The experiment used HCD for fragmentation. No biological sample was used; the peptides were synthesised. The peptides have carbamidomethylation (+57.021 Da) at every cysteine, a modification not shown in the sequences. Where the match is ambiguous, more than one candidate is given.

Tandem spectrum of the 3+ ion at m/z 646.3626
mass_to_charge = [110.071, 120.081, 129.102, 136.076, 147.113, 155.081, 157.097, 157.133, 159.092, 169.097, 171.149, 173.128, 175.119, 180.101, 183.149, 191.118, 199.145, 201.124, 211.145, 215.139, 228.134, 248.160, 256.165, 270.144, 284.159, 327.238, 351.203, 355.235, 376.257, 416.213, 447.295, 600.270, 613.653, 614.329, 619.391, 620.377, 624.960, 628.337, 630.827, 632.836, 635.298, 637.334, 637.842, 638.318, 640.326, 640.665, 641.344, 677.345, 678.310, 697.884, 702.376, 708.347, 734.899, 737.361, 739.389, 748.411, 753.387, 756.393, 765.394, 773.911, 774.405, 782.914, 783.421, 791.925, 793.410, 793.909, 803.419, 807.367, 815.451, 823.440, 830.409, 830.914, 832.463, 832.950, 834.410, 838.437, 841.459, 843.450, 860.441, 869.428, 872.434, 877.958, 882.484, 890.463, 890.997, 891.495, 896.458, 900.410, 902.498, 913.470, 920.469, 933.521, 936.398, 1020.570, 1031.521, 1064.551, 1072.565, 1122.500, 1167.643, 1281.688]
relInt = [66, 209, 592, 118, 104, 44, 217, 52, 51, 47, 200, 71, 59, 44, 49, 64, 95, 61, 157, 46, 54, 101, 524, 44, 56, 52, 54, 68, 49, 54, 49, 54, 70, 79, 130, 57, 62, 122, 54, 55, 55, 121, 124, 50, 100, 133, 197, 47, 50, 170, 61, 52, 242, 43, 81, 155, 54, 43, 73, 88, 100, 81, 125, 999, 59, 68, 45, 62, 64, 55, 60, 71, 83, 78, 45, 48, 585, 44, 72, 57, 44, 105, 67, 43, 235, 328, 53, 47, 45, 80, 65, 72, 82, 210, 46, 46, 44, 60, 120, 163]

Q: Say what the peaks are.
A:
y1 +K 147.11
y2 +T 248.16
y3 +K 376.26
y4 +A 447.30
y10 1020.57
y11 +F 1167.64
y12 +N 1281.69
y12++ 641.34
y13++ +I 697.88
y14++ +T 748.41
y15++ +S 791.93
y16++ +V 841.46
y17++ +V 891.00
b2 +GV 157.10
b3 +V 256.17
b4 +V 355.24
y12-NH3++ 632.84
y15-H2O++ 782.91
y15-NH3++ 783.42
y16-H2O++ 832.46
y16-NH3++ 832.95
y17-NH3++ 882.48
a2 129.10
a4 327.24
internal VV-CO 171.15
internal VT-CO 173.13
internal VV 199.15
internal VT 201.12
internal TI 215.14
internal IN 228.13
internal STIN 416.21
immonium F 120.08
y17++ iso1 891.50

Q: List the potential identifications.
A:
- GVVVSTINFSTNVTAAKTK: 99%